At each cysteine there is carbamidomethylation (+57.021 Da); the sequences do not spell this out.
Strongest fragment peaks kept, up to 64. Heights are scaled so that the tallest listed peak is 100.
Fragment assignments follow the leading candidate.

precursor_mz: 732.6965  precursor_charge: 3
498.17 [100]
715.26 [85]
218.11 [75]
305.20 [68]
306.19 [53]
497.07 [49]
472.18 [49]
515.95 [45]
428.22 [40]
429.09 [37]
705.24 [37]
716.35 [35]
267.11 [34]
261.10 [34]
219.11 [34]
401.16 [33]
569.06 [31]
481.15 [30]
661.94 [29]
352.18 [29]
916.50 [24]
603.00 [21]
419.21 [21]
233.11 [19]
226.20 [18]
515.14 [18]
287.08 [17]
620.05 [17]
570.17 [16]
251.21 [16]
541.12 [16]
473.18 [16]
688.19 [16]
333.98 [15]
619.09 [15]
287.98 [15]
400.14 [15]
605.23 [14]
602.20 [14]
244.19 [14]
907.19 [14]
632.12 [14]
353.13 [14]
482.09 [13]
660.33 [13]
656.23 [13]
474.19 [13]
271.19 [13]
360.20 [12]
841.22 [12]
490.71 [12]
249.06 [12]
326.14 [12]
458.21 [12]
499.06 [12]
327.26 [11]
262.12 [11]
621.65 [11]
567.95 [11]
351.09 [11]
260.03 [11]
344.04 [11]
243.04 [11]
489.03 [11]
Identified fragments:
mz,ion
261.10,y2
352.18,b3
360.20,y3
481.15,b4
841.22,b8
916.50,y8
Putative peptide: TIHETMGAIGGVIHCAGMVNK
Certainty: fairly high, 90%
Other possibilities: none
PTMs: only the fixed ones; Precursor mass error: +1.2 ppm; Cleavages seen: 6 of 20; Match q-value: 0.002; Protein: Polyketide synthase PksL (pksL, Q05470); Species: Bacillus subtilis; Neutral mass: 2195.068 Da

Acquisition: The sample was obtained from Bacillus subtilis subsp. subtilis NCIB 3610 = ATCC 6051 = DSM 10. Enzyme: trypsin. Fragmentation method: HCD. Fragment tolerance: 0.5 m/z.